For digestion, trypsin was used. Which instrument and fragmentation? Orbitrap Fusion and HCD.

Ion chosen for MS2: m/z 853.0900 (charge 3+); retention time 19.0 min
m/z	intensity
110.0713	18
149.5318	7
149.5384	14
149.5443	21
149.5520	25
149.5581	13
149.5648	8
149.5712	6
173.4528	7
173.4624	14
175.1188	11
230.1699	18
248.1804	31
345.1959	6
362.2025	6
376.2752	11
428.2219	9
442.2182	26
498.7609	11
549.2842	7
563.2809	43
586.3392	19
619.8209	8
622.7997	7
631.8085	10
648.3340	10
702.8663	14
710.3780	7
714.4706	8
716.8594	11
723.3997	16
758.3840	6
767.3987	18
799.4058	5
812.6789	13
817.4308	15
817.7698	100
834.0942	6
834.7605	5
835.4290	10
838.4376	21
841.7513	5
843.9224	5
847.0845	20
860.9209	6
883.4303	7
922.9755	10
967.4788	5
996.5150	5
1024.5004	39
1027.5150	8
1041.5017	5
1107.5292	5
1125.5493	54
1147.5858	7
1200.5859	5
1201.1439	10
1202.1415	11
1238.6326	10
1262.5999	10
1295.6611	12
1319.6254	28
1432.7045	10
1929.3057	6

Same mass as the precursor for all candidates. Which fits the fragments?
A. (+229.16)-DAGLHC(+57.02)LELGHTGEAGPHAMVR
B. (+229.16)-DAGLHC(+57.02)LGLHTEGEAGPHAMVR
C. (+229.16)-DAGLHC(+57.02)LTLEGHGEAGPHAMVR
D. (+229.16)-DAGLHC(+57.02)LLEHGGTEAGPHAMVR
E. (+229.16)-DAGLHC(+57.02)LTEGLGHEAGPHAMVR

Select A ((+229.16)-DAGLHC(+57.02)LELGHTGEAGPHAMVR). The b and y ions that match come to 26 for A, 16 for B, 16 for C, 21 for D and 15 for E.

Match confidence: very strong, 99%
Annotation:
  175.1188 y1
  710.3780 y6
  767.3987 y7
  838.4376 y8
  967.4788 y9
  1024.5004 y10
  1262.5999 y12
  631.8085 y12++
  1319.6254 y13
  345.1959 b1
  586.3392 b4
  723.3997 b5
  362.2025 b5++
  883.4303 b6
  442.2182 b6++
  996.5150 b7
  498.7609 b7++
  1125.5493 b8
  563.2809 b8++
  1238.6326 b9
  619.8209 b9++
  1295.6611 b10
  648.3340 b10++
  1432.7045 b11
  716.8594 b11++
  1041.5017 b18++
  622.7997 y12-H2O++
  758.3840 b12-H2O++
  847.0845 parent-H2O+++
  110.0713 imm H
  230.1699 intact tag